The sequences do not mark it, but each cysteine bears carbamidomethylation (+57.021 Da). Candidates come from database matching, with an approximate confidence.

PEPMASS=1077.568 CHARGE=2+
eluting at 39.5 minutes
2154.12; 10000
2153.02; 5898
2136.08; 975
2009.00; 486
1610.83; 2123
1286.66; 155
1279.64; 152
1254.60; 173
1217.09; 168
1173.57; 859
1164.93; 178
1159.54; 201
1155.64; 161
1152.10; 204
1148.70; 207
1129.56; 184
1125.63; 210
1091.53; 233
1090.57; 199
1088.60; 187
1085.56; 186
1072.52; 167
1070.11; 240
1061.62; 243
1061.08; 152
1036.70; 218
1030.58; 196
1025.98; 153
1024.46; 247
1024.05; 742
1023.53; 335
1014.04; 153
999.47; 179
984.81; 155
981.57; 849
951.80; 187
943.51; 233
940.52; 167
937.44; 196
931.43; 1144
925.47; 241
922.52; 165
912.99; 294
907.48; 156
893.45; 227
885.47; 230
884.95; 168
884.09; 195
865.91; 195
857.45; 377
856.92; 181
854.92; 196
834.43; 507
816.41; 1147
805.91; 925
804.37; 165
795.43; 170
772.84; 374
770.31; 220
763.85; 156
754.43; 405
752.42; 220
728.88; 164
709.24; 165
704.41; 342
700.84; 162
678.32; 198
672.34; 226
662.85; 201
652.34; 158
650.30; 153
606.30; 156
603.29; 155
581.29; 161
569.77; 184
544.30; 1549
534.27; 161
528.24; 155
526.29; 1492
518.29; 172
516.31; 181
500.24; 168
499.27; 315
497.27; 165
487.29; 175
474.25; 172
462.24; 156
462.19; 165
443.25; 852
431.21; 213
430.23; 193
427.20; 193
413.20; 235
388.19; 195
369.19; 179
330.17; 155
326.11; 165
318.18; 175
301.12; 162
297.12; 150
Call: ESLLTPLNLEIDPNAQCVK - very high, 99%
Modified residues: only the fixed ones
Formula: C93H156N24O32S
Intensity explained: 48%
Backbone bonds with an ion: 9 of 18
Stretches of unproven order: E1-L3, P6-L7, E10-I11, P13-A15, Q16-K19
Peak identities: 534.27 [y4], 816.41 [y7 +PNA], 931.43 [y8 +D], 1173.57 [y10 +EI], 1286.66 [y11 +L], 700.84 [y12^2+ +N], 1610.83 [y14 +PL], 805.91 [y14^2+], 912.99 [y16^2+ +LT], 330.17 [b3 +ESL], 443.25 [b4 +L], 544.30 [b5 +T], 754.43 [b7 +PL], 981.57 [b9 +NL], 526.29 [b5-H2O], 2154.12 [prec]

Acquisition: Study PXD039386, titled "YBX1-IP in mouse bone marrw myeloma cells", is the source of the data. Sample: Mus musculus. Sample conditions: material: bone marrow myeloma cells; treatment: immunoprecipitation with anti-YBX1 antibody; extract: YBX1 immunoprecipitate, in-gel trypsin digest. Digestion of the proteins employed trypsin. Precursors were fragmented using CID; instrument: Q Exactive HF.